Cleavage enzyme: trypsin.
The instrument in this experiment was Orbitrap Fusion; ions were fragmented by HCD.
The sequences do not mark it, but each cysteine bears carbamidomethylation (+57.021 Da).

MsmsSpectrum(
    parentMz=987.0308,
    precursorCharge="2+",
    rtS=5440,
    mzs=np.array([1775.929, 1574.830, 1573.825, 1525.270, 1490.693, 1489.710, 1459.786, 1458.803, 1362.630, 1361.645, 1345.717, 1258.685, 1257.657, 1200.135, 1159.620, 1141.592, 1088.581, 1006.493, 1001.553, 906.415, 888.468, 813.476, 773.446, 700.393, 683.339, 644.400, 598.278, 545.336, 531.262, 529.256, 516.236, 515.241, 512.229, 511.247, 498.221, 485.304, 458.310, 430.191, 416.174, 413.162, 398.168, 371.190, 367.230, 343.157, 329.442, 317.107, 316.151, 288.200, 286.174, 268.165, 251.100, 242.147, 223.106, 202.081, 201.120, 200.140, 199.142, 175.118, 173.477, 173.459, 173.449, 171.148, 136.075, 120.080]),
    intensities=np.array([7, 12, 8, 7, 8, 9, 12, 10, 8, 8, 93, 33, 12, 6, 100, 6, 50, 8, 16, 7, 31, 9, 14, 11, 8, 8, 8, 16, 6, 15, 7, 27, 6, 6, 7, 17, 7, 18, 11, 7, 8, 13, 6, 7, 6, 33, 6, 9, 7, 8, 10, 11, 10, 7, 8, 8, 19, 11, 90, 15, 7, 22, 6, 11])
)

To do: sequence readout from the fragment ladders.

Charge 2+ and m/z 987.0308 put the neutral mass of the precursor at 1972.047 Da.

Start at 19.018 (water plus a proton) and follow the y series from the C-terminus:
y1 175.118: +156.100 = R
y2 288.200: +113.082 = L/I
y4 458.310: +170.110 = a mass that would fit A + V, or G + L/I
y5 545.336: +87.026 = S
y6 644.400: +99.064 = V
y7 773.446: +129.046 = E
y8 888.468: +115.022 = D
y9 1001.553: +113.085 = L/I
y10 1088.581: +87.028 = S
y11 1159.620: +71.039 = A
y12 1258.685: +99.065 = V
y13 1345.717: +87.032 = S
y14 1458.803: +113.086 = L/I
y15 1573.825: +115.022 = D
What remains between the final y ion and the whole peptide (MH+)? 399.23 = a gap that this step does not resolve

Reading the b ions from the N-terminus, with a proton (1.007) as the start:
b2 199.142: +198.135 = a gap consistent with V + V
b3 286.174: +87.032 = S
b5 515.241: +229.067 = a mass that would fit D + N

From b 286.174, y 1573.825 and the neutral mass: 114.06 = N

The steps fix [198.135 Da]SNDLSVASLDEVS[170.110 Da]LR, where a mass stands for residues that they leave open. Read L as L or I.

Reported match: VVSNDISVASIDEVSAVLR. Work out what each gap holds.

Gap 198.135 -> VV (198.137)
Gap 170.110 -> AV (170.106)
Its calculated mass is 1972.048 Da, and the precursor gives 1972.047.

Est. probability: 0.99
Ion assignments:
  175.118 y1
  288.200 y2
  458.310 y4
  545.336 y5
  644.400 y6
  773.446 y7
  888.468 y8
  1001.553 y9
  1088.581 y10
  1159.620 y11
  1258.685 y12
  1345.717 y13
  1458.803 y14
  1573.825 y15
  199.142 b2
  286.174 b3
  515.241 b5
  268.165 b3-H2O
  171.148 a2
  201.120 internal IS
  202.081 internal SN
  317.107 internal SND
  343.157 internal NDI
  416.174 internal VSND
  430.191 internal SNDI
  1574.830 y15 isotope